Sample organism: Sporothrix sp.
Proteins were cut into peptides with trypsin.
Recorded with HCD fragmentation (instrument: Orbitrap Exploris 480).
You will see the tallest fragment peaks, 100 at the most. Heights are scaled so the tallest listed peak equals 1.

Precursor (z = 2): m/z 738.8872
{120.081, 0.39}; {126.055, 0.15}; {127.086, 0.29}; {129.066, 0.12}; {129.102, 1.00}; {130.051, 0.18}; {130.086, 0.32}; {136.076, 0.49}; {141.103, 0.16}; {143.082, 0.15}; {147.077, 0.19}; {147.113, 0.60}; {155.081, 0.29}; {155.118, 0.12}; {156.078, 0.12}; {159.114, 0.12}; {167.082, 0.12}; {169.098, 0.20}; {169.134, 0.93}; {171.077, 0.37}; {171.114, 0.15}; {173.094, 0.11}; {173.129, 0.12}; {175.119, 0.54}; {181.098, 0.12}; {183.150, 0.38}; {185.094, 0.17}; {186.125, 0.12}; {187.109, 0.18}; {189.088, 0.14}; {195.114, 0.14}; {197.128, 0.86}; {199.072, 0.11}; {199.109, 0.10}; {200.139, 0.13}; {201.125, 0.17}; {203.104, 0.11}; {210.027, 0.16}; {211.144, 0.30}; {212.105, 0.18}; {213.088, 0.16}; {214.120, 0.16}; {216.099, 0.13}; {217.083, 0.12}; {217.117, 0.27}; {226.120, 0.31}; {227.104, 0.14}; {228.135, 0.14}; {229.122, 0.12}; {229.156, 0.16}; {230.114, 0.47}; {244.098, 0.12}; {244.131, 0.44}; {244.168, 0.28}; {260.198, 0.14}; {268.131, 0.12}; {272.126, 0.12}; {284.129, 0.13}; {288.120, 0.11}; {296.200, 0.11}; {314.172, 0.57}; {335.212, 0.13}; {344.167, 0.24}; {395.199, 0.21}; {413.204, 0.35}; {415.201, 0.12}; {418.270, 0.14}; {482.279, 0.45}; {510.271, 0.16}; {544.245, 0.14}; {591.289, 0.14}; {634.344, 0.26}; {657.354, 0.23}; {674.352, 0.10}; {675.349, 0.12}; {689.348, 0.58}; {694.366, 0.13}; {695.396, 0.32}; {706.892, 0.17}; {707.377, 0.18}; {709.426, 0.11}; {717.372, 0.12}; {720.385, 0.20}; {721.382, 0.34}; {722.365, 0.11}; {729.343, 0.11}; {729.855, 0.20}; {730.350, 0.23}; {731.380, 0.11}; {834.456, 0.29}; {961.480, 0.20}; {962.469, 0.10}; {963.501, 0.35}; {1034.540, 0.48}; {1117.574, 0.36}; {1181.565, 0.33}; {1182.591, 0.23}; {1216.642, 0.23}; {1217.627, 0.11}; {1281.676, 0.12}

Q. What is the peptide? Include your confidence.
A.
* VPVM(+15.99)AESISEGTLK, 0.99

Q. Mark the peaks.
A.
129.10	y1-H2O
130.09	y1-NH3
147.11	y1
169.13	a2
197.13	b2
260.20	y2
288.12	internal AES
296.20	b3
344.17	internal PVM(+15.99)
415.20	internal PVM(+15.99)A
418.27	y4
544.25	internal PVM(+15.99)AE
591.29	y11(2+)
634.34	y6
657.35	y13-CH4SO(2+)
689.35	y13(2+)
706.89	precursor-CH4SO(2+)
730.35	b7
834.46	y8
963.50	y9
1034.54	y10
1117.57	y11-CH4SO
1181.57	y11
1216.64	y12-CH4SO

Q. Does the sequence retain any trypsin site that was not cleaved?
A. Count: 0.

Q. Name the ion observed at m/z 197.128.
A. The peak at m/z 197.128 is the ion b2, which here means the first 2 residues (VP), charge 1+.

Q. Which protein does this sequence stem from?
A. dihydrolipoyllysine-residue succinyltransferase (KGD2, A0ABP0BNW1, Sporothrix eucalyptigena), residues 44 to 57 (other genes whose proteins hold it: 1).